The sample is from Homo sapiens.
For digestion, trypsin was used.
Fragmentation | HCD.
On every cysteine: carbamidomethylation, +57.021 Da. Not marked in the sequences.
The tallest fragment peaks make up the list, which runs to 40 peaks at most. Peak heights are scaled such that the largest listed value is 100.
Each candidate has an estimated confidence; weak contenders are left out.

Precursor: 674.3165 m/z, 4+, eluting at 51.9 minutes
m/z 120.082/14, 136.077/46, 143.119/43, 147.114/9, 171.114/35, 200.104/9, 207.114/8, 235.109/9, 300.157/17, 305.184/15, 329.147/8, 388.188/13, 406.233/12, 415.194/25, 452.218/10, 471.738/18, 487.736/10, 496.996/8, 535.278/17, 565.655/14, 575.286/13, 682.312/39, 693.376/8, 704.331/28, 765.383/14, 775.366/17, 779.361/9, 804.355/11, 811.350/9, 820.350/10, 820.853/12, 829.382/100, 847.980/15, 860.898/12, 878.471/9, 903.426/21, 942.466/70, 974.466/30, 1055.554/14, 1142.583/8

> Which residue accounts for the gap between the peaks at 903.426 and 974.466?
Subtraction gives 71.040, which matches the residue mass of alanine (A) (71.037).

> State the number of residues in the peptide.
Peptide length = 24 residues.

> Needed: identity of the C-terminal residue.
That is lysine (K).

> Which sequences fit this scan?
- AVEFQEAQAYADDNSLLFM[+15.9949]ETSAK	0.99

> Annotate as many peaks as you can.
120.082 is F immonium; 136.077 is Y immonium; 143.119 is a2; 147.114 is y1; 171.114 is b2; 200.104 is int. AQ; 207.114 is int. AY-CO; 235.109 is int. AY; 300.157 is b3; 305.184 is y3; 329.147 is int. QEA; 406.233 is y4; 415.194 is y7++; 471.738 is y8++; 535.278 is y5; 575.286 is b5; 682.312 is y6; 704.331 is b6; 765.383 is y7-CH4SO; 775.366 is b7; 779.361 is y14++; 829.382 is y7; 860.898 is y15++; 878.471 is y8-CH4SO; 903.426 is b8; 942.466 is y8; 974.466 is b9; 1055.554 is y9; 1142.583 is y10

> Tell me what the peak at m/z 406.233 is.
At m/z 406.233: y4, corresponding to the last 4 residues (TSAK), charge 1+.

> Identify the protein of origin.
Ras-related protein Rab-5C (RAB5C, P51148), residues 143 to 166.

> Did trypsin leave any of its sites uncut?
Zero.